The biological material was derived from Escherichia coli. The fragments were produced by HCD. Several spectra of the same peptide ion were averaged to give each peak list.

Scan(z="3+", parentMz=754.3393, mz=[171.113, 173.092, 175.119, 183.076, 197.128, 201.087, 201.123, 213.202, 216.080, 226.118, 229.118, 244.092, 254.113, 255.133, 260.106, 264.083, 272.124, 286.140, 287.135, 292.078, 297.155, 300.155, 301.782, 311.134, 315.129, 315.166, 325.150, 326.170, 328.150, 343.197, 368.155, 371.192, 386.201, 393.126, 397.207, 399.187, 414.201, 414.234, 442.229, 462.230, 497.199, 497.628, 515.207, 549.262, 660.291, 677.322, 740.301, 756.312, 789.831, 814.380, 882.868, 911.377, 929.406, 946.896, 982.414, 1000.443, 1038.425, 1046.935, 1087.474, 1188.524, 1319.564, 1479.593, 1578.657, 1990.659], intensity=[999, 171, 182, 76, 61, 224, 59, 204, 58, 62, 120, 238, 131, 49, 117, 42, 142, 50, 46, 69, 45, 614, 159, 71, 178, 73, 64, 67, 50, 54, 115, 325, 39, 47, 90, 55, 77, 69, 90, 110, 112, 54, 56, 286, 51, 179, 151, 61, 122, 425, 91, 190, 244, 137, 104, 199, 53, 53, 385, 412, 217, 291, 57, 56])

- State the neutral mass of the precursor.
  The neutral mass is 2259.996 Da, from (m/z − 1.00728) × 3.

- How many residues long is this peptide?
  Residues: 21.

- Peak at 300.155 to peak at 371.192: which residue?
  The spacing of 71.037 matches alanine (A), whose residue mass is 71.037.

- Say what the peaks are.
  175.119 (y1) | 462.230 (y4) | 549.262 (y5) | 677.322 (y6) | 814.380 (y7) | 929.406 (y8) | 1000.443 (y9) | 229.118 (b2) | 300.155 (b3) | 371.192 (b4) | 287.135 (y2-NH3) | 660.291 (y6-NH3) | 201.123 (a2) | 343.197 (a4) | 244.092 (internal GGE) | 254.113 (internal EAA-H2O) | 272.124 (internal EAA) | 286.140 (internal GEV) | 315.129 (internal AGGE) | 393.126 (internal C[Carbamidomethyl]MT)

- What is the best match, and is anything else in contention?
  VEAAGGEVC[Carbamidomethyl]MTRADHQSGTER (0.99)

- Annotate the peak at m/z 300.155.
  m/z 300.155 represents b3, namely the first 3 residues (VEA), charge 1+.

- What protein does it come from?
  3-deoxy-manno-octulosonate cytidylyltransferase (kdsB, P04951), residues 58 to 78.